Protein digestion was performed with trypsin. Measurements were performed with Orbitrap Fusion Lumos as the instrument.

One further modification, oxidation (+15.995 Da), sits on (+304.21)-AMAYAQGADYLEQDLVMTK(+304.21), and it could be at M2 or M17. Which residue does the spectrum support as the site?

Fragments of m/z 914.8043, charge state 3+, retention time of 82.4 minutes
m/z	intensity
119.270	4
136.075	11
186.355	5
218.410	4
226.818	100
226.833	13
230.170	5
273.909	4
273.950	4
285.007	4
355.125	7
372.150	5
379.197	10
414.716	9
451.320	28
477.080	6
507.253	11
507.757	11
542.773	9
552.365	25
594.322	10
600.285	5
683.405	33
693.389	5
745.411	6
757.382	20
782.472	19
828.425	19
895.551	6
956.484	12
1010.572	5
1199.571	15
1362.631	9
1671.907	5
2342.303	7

M2 accounts for y3 at 683.405, b4 at 757.382 and b5 at 828.425, which M17 cannot do. The site of modification is M2; the peptide is (+304.21)-AM(+15.99)AYAQGADYLEQDLVMTK(+304.21).

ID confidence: 0.99
Ions assigned:
- y3, 683.405
- y1, 451.320
- y2, 552.365
- b4, 757.382
- b5, 828.425
- y4, 782.472
- b9, 1199.571
- b6, 956.484
- immonium Y, 136.075
- b3, 594.322
- b10, 1362.631
- y5, 895.551
- int. QGAD, 372.150
- b4-CH4SO, 693.389
- y6, 1010.572